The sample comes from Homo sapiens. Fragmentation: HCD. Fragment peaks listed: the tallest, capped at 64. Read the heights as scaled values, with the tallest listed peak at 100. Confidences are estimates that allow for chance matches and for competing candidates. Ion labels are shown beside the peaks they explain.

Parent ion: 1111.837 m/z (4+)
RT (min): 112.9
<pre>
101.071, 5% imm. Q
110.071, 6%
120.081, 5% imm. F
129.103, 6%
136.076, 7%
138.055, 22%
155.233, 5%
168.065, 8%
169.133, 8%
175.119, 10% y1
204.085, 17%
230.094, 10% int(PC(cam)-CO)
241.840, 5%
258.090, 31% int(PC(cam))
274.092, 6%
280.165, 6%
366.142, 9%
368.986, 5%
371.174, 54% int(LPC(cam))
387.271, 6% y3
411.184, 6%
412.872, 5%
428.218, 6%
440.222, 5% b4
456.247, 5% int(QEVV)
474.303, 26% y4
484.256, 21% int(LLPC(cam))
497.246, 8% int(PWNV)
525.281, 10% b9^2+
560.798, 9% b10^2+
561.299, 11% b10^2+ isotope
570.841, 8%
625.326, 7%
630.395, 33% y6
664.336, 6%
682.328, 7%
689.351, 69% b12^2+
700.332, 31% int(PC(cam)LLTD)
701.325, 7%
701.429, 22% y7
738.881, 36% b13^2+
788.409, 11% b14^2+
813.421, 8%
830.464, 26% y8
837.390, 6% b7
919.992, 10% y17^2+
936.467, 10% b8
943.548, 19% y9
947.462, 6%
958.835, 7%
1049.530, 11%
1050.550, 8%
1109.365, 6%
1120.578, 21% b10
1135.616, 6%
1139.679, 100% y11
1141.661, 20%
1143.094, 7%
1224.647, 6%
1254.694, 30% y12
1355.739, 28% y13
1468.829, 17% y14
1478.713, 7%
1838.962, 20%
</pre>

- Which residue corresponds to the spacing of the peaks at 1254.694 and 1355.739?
  The residue matching the gap of 101.045 is threonine (T), residue mass 101.048.

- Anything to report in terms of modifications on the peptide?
  Yes, the peptide has carbamidomethylation on C25.

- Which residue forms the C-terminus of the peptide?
  Arginine, symbol R.

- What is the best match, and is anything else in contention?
  DPARPWNVLAQEVVVFEDQDALLPC(cam)LLTDPVLEAGVSLVR [99%]

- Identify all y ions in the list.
  y1, y3, y4, y6, y7, y8, y9, y11, y12, y13, y14 and y17.

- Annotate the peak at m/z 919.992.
  m/z 919.992 is identified as y17^2+, representing the last 17 residues (PCLLTDPVLEAGVSLVR), charge 2+.

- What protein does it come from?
  Macrophage colony-stimulating factor 1 receptor (CSF1R, P07333), residues 103 to 142.